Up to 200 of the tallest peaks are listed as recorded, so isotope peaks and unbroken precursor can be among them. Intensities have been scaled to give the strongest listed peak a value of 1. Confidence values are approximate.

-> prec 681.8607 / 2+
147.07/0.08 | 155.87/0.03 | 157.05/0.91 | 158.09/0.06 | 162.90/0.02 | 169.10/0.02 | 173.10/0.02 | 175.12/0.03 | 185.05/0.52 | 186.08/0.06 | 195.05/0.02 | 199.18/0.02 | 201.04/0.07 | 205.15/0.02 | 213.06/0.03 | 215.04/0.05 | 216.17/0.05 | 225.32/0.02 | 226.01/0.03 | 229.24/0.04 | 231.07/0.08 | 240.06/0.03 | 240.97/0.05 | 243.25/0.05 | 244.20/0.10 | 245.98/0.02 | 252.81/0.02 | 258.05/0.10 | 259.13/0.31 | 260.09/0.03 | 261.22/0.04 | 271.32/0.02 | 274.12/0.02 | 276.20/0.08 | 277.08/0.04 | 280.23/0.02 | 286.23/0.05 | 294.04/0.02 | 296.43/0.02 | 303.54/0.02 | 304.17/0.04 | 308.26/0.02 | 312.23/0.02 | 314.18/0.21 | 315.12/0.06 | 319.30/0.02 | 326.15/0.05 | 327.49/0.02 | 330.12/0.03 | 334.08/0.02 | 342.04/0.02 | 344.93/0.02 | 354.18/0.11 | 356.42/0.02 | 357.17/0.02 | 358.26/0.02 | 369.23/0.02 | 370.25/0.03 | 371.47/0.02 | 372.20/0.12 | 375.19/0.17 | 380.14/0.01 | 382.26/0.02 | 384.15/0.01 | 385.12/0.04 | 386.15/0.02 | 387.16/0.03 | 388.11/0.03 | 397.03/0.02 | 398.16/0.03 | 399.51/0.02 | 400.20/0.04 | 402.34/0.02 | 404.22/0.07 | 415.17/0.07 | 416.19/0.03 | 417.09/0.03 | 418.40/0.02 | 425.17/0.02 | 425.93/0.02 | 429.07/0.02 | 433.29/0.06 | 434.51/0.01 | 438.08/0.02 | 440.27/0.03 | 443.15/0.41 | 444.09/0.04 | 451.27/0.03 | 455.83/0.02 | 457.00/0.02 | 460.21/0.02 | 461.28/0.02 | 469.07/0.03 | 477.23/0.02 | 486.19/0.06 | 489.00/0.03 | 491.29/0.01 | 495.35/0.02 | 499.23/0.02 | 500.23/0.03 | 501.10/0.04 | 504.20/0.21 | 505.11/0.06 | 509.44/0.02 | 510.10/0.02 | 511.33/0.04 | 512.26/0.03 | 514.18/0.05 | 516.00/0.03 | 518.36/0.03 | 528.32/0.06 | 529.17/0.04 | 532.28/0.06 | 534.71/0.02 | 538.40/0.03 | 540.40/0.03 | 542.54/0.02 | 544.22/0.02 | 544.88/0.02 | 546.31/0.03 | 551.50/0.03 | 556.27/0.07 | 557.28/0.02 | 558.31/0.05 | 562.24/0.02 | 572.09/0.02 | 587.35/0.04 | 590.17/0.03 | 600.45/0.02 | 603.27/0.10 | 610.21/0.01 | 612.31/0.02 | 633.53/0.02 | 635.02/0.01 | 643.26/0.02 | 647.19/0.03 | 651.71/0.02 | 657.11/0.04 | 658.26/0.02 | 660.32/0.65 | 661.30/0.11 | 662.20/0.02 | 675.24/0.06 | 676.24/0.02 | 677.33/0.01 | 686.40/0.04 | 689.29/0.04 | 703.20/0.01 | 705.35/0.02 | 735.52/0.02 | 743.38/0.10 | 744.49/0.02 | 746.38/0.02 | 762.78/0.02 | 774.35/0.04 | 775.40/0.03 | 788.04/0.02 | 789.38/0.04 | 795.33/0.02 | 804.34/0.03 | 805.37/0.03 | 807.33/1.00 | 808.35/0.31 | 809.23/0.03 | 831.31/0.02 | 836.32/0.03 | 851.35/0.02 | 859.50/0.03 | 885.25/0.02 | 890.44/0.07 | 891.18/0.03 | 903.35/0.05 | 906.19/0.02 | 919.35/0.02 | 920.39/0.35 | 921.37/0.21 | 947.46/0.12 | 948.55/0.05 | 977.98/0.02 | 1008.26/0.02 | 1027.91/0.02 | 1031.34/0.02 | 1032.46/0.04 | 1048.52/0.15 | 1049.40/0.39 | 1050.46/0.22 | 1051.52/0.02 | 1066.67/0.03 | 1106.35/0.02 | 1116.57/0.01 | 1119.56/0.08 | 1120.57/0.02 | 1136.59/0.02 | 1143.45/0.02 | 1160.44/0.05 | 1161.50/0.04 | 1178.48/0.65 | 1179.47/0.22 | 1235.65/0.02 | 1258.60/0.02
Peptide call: AIEEIFGVEVEK
Certainty: very strong, 99%
PTMs: none
Molecular formula: C62H99N13O21
Monoisotopic mass: 1361.7078 Da
Backbone bonds with an ion: 9 of 11
Protein: Large ribosomal subunit protein uL23 (rplW, D6GQ70)
Position in protein: 41-52
Organism: Filifactor alocis
Precursor neutral mass: 1361.707 Da
Annotation: 807.33 -> y7; 157.05 -> a2; 660.32 -> y6; 1178.48 -> y10; 185.05 -> b2; 443.15 -> b4; 1049.40 -> y9; 920.39 -> y8; 808.35 -> y7 isotope; 1050.46 -> y9 isotope; 1179.47 -> y10 isotope; 314.18 -> b3; 504.20 -> y4; 921.37 -> y8 isotope; 375.19 -> y3; 661.30 -> y6 isotope; 603.27 -> y5; 258.05 -> y2-H2O; 147.07 -> y1; 556.27 -> b5; 415.17 -> a4; 528.32 -> a5; 486.19 -> y4-H2O; 505.11 -> y4 isotope; 444.09 -> b4 isotope; 789.38 -> y7-H2O; 1032.46 -> y9-NH3; 557.28 -> b5 isotope; 425.17 -> b4-H2O

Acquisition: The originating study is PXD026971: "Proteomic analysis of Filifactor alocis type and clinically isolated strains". Source species: Filifactor alocis. Sample details: material: cells; medium: fastidious anaerobe agar; time: 3 days; extract: tryptic digest (PreOmics iST). The proteins had been digested by trypsin. Precursors were fragmented using HCD; instrument: Orbitrap Fusion. MS2 resolution: low (0.5 m/z tolerance).